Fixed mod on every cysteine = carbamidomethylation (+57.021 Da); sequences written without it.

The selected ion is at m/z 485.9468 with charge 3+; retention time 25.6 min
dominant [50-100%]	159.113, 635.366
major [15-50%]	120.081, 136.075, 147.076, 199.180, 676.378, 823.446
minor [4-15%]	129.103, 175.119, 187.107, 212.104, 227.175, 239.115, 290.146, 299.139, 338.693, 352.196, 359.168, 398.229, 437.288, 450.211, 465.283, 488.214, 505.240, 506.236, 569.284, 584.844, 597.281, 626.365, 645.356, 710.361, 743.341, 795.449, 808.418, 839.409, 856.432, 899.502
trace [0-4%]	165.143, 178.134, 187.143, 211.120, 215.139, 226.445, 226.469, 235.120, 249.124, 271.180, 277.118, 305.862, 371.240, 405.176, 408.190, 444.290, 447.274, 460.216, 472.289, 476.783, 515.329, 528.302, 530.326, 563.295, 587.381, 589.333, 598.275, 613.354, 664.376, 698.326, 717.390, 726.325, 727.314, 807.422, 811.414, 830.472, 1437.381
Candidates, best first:
1) SVTLRPEGTAGVIR: 99%
PTMs: none | Calculated monoisotopic mass: 1454.8205 Da | Error: -1.3 ppm | Matched intensity: 36% | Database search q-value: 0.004 | Observed mass: 1454.819 Da | Order taken from the database: S1-V2, P6-T9, G11-I13
Annotation: 175.119: y1 | 444.290: y4 | 515.329: y5 | 899.502: y9 | 528.302: y10^2+ | 584.844: y11^2+ | 635.366: y12^2+ | 187.107: b2 | 271.180: y2-NH3 | 626.365: y12-H2O^2+ | 159.113: a2 | 187.143: TL-CO internal | 215.139: TL internal | 371.240: TLR internal

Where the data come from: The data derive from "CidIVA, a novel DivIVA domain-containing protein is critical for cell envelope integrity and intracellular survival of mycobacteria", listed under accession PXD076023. Recorded for this sample: organism: Mycobacterium smegmatis; material: cell lysate immunoprecipitate; treatment: anti-FLAG pull-down; time: 12 h growth. Protein digestion was performed with trypsin. The spectra come from orbitrap, and fragmentation was by HCD.